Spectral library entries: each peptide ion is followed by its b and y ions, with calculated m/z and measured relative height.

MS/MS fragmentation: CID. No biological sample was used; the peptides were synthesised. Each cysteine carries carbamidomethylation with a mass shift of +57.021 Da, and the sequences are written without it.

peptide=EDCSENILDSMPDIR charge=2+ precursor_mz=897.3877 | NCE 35
(946.466 | 1.00) y8,
(500.283 | 0.99) y4,
(833.382 | 0.78) y7,
(718.355 | 0.57) y6,
(1294.493 | 0.44) b11,
(631.323 | 0.32) y5,
(1173.593 | 0.32) y10,
(288.203 | 0.32) y2,
(848.309 | 0.22) b7,
(1059.550 | 0.21) y9,
(1076.420 | 0.20) b9,
(961.393 | 0.13) b8,
(1163.452 | 0.11) b10,
(1506.572 | 0.11) b13,
(1389.668 | 0.09) y12,
(1619.656 | 0.09) b14,
(1302.636 | 0.06) y11,
(621.182 | 0.04) b5,
(735.225 | 0.04) b6,
(695.338 | 0.02) y12^2,
(403.230 | 0.01) y3,
(405.107 | 0.01) b3,
(492.139 | 0.01) b4,
(587.300 | 0.01) y10^2,
(1391.545 | 0.01) b12,
(1549.698 | 0.01) y13,
(417.195 | 0.01) y7^2,
(530.279 | 0.01) y9^2

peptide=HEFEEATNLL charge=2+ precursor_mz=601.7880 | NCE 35
(536.241 | 1.00) b9^2,
(958.390 | 0.18) b8,
(479.699 | 0.12) b8^2,
(359.229 | 0.09) y3,
(743.299 | 0.08) b6,
(844.347 | 0.06) b7,
(460.277 | 0.04) y4,
(1071.474 | 0.04) b9,
(245.186 | 0.03) y2,
(543.220 | 0.03) b4,
(672.262 | 0.02) b5,
(531.314 | 0.02) y5,
(372.153 | 0.02) b6^2,
(660.356 | 0.02) y6,
(414.177 | 0.01) b3,
(422.677 | 0.01) b7^2,
(789.399 | 0.01) y7,
(936.467 | 0.01) y8,
(267.109 | 0.01) b2

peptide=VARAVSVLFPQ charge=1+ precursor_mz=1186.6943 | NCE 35
(943.572 | 1.00) b9,
(1040.625 | 0.52) b10,
(796.504 | 0.45) b8,
(1016.589 | 0.21) y9,
(683.420 | 0.19) b7,
(584.352 | 0.05) b6,
(1087.626 | 0.05) y10,
(497.319 | 0.04) b5,
(398.251 | 0.04) b4,
(504.282 | 0.03) y4,
(391.198 | 0.02) y3,
(603.350 | 0.01) y5,
(690.382 | 0.01) y6

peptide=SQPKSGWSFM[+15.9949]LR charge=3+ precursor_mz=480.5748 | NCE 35
(612.813 | 1.00) y10^2,
(216.098 | 0.11) b2,
(335.173 | 0.02) y5^2,
(435.238 | 0.02) y3,
(582.307 | 0.02) y4,
(669.339 | 0.01) y5,
(429.709 | 0.01) b8^2,
(291.657 | 0.01) y4^2,
(771.378 | 0.01) b7,
(288.203 | 0.01) y2,
(386.193 | 0.01) b7^2,
(428.213 | 0.01) y6^2,
(999.472 | 0.01) y8,
(576.761 | 0.01) b10^2,
(528.278 | 0.01) b5,
(175.119 | 0.01) y1,
(564.287 | 0.01) y9^2,
(500.239 | 0.01) y8^2,
(858.410 | 0.01) b8,
(503.243 | 0.01) b9^2,
(441.246 | 0.01) b4,
(585.299 | 0.01) b6,
(313.151 | 0.01) b3,
(912.440 | 0.01) y7,
(218.123 | 0.01) y3^2,
(221.126 | 0.01) b4^2,
(293.153 | 0.01) b6^2,
(676.843 | 0.01) y11^2,
(855.418 | 0.01) y6,
(1005.479 | 0.01) b9

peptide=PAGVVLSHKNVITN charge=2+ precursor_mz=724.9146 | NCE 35
(608.364 | 1.00) b12^2,
(658.888 | 0.61) b13^2,
(537.340 | 0.25) b6,
(676.388 | 0.23) y13^2,
(1215.721 | 0.22) b12,
(1102.637 | 0.22) b11,
(1124.642 | 0.20) y10,
(1025.574 | 0.20) y9,
(912.490 | 0.19) y8,
(551.822 | 0.19) b11^2,
(325.187 | 0.16) b4,
(640.870 | 0.14) y12^2,
(688.399 | 0.12) y6,
(761.430 | 0.12) b8,
(424.255 | 0.11) b5,
(825.458 | 0.10) y7,
(624.372 | 0.08) b7,
(889.525 | 0.07) b9,
(1003.568 | 0.03) b10,
(226.119 | 0.03) b3,
(612.359 | 0.03) y11^2,
(347.193 | 0.03) y3,
(234.108 | 0.02) y2,
(562.825 | 0.01) y10^2

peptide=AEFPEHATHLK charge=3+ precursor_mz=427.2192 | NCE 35
(540.285 | 1.00) y9^2,
(201.087 | 0.10) b2,
(466.751 | 0.09) y8^2,
(604.807 | 0.05) y10^2,
(348.155 | 0.02) b3,
(418.225 | 0.01) y7^2,
(397.256 | 0.01) y3,
(353.703 | 0.01) y6^2,
(510.730 | 0.01) b9^2,
(569.341 | 0.01) y5,
(567.272 | 0.01) b10^2,
(356.158 | 0.01) b6^2,
(498.303 | 0.01) y4,
(706.399 | 0.01) y6,
(391.677 | 0.01) b7^2,
(147.113 | 0.01) y1,
(260.197 | 0.01) y2,
(574.251 | 0.01) b5,
(835.442 | 0.01) y7,
(199.132 | 0.01) y3^2,
(285.174 | 0.01) y5^2,
(445.208 | 0.01) b4,
(442.201 | 0.01) b8^2,
(711.310 | 0.01) b6,
(932.495 | 0.01) y8,
(1020.453 | 0.01) b9,
(782.347 | 0.01) b7,
(249.655 | 0.01) y4^2